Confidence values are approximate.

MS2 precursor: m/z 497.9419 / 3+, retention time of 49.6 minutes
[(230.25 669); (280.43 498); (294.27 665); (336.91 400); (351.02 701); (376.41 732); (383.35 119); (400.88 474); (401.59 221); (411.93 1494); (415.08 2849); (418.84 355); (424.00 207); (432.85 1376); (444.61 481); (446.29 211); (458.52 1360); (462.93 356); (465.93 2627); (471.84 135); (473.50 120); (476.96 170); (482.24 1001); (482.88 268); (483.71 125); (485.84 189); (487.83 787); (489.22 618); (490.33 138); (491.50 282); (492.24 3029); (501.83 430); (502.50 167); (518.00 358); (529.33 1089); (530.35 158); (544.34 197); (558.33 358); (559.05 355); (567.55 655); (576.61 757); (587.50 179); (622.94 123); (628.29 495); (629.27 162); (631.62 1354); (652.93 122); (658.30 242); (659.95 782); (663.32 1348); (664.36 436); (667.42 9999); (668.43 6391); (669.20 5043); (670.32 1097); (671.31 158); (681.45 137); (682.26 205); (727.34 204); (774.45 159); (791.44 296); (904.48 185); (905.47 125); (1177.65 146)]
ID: [TMT6plex]-DLPDGHVAVSPR (firm, 99%)
Molecular formula: C62[13C]4H107N18[15N]O20
Calculated mass: 1490.8044 Da
Taxon: Mus musculus
Order not shown by the fragments: D1-D4, A8-V9, S10-R12
Ions assigned: 492.24 prec-H2O+++; 411.93 y8++; 432.85 b6++; 458.52 y4+ or b2+; 529.33 y5+; 482.24 b7++; 567.55 b9++; 628.29 y6+; 558.33 b9-H2O++; 727.34 b5+; 629.27 y6+ M+1; 530.35 y5+ M+1

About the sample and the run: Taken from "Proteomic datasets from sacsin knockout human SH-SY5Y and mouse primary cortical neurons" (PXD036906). The sample was taken from Mus musculus. Enzymatic digestion was performed using trypsin. Ions fragmented via CID. Fragment tolerance: 0.5 m/z.